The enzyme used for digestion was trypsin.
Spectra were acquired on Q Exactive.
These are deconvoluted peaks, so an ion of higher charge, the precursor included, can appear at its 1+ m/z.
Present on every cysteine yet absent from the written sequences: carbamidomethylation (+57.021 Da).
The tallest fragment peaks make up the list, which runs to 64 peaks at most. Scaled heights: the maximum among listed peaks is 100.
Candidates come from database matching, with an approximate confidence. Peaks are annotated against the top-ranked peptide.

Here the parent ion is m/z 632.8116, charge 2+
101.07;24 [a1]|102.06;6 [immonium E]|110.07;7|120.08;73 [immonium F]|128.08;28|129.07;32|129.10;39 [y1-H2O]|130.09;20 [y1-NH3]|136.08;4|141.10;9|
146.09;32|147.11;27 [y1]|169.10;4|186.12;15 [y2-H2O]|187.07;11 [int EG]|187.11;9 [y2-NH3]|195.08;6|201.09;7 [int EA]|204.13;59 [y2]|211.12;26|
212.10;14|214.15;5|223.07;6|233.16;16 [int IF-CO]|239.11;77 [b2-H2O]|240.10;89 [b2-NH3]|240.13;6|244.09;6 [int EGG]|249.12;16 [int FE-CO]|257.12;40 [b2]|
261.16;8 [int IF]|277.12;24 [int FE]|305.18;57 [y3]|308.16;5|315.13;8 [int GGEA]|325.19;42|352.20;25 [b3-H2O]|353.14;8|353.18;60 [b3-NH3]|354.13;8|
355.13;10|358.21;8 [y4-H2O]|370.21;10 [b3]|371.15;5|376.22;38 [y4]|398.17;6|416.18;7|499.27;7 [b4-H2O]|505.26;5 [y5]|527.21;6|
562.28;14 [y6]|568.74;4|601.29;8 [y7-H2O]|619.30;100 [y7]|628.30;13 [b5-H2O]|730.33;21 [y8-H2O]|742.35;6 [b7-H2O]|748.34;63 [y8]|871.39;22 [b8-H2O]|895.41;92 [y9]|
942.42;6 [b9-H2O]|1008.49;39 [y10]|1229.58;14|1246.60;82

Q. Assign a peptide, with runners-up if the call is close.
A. QQIFEGGEATGK
Reliability: 99%

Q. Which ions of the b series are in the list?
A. b2 and b3.

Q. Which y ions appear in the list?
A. y1, y2, y3, y4, y5, y6, y7, y8, y9 and y10.